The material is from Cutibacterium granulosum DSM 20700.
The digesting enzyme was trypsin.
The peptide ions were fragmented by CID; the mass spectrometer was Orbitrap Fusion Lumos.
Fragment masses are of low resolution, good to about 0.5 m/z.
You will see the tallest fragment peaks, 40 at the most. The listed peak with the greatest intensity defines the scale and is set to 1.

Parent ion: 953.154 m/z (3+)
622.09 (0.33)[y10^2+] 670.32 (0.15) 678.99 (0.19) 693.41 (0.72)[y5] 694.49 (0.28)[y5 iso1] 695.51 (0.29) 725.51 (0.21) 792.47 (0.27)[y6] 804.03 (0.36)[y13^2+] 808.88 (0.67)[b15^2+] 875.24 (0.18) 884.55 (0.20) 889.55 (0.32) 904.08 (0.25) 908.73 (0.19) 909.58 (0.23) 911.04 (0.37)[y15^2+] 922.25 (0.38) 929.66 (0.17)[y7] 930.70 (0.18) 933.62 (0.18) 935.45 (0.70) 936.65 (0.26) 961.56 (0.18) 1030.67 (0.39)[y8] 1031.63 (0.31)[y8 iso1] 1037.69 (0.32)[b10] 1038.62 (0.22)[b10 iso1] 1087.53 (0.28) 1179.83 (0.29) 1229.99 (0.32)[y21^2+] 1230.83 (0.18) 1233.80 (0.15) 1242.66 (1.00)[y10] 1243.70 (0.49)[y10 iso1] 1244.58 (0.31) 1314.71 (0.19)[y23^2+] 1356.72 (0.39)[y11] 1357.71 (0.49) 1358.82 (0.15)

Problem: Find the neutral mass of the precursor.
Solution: 2856.440 Da, where the mass equals 3 times (m/z − 1.00728).

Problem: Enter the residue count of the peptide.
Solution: 25 residues.

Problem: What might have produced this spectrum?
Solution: TKGLTGQHVDTLHLNPDTHVYAFHR
Certainty: near certain

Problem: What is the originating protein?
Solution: 1,4-alpha-glucan branching enzyme (L860_03690, A0A9X5R455), residues 520 to 544.

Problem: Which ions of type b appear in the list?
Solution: b10 and b15.